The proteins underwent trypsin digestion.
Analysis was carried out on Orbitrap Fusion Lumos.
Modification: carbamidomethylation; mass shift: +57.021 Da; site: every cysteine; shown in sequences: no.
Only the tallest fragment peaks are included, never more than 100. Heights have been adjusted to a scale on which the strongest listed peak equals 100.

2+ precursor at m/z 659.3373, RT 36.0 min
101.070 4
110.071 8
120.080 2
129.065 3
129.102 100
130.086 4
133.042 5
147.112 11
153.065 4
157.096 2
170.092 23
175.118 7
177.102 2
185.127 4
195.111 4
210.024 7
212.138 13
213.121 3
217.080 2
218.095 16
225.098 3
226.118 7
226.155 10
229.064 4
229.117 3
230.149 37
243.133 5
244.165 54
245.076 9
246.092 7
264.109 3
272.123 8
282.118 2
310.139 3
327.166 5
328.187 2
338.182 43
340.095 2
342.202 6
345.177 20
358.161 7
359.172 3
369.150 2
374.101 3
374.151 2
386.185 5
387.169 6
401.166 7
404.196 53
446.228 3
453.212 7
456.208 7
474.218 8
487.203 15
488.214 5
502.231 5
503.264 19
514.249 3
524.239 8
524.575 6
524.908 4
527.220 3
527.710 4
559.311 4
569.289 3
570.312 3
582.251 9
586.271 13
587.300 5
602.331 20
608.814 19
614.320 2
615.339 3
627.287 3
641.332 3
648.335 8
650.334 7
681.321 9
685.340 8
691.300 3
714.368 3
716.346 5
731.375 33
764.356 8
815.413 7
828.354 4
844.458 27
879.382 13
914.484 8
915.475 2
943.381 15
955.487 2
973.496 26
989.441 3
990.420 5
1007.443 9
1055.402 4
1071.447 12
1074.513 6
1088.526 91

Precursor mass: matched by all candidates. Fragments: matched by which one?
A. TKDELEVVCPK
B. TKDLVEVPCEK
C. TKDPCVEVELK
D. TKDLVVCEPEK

Answer: A
Matched fragment ions of the b and y series: 18 for A, 6 for B, 6 for C and 6 for D.

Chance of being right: 0.99
Peak labels:
y1 147.112
y2 244.165
y3 404.196
y4 503.264
y5 602.331
y6 731.375
y7 844.458
y8 973.496
y9 1088.526
y10++ 608.814
b2 230.149
b3 345.177
b4 474.218
b5 587.300
b6 716.346
b7 815.413
b8 914.484
b9 1074.513
y1-H2O 129.102
y1-NH3 130.086
y2-H2O 226.155
y3-H2O 386.185
y3-NH3 387.169
y8-H2O 955.487
b2-H2O 212.138
b2-NH3 213.121
b3-H2O 327.166
b4-H2O 456.208
b5-H2O 569.289
a5 559.311
p-H2O++ 650.334
int. DE-CO 217.080
int. EV 229.117
int. EL 243.133
int. DE 245.076
int. EVV 328.187
int. LEV 342.202
int. DEL 358.161
int. VVC 359.172
int. DELE 487.203
int. EVVC 488.214
immonium C(cam) 133.042